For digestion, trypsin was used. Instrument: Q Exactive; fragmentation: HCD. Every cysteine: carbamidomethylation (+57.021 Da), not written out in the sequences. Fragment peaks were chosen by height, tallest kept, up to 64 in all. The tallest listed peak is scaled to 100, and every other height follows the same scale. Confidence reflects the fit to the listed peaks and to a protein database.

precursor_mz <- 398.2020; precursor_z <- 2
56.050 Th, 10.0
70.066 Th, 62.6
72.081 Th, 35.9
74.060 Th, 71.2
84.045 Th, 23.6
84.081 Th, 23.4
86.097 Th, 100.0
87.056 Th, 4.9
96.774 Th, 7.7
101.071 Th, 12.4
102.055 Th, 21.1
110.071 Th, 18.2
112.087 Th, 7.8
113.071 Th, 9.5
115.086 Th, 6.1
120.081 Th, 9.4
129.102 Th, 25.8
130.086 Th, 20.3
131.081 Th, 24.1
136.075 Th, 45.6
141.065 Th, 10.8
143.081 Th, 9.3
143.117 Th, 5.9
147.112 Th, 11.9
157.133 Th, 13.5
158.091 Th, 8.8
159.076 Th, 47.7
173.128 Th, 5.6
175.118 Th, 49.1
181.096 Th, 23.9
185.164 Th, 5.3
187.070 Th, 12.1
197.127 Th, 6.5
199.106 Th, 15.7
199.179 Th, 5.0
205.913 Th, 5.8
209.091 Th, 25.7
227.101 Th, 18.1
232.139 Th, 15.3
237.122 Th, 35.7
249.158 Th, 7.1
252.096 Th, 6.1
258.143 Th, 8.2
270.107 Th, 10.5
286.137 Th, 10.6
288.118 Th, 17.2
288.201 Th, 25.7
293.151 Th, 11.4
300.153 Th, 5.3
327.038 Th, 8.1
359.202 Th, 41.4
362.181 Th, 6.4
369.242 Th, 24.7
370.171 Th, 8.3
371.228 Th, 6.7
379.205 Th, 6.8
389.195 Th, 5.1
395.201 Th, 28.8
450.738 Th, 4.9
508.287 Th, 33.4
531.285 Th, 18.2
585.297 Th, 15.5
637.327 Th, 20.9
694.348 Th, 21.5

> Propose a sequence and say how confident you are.
TGELYGR
Match probability: 0.99

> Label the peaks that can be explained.
86.097: imm L/I
74.060: a1
175.118: y1
159.076: b2
136.075: imm Y
508.287: y4
395.201: y3
131.081: a2
84.045: imm E-H2O
694.348: y6
102.055: imm E
637.327: y5
288.118: b3
232.139: y2
187.070: int GE
141.065: b2-H2O
270.107: b3-H2O
158.091: y1-NH3
112.087: imm R-NH3
300.153: int GEL
389.195: prec-H2O²⁺

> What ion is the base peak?
At m/z 86.097 the ion is imm L/I, which denotes the immonium ion of leucine or isoleucine.

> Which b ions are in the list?
b2 and b3.

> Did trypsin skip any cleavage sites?
No missed cleavages.

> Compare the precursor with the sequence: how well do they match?
Taking 398.2034 as the calculated m/z, the error equals -3.5 ppm.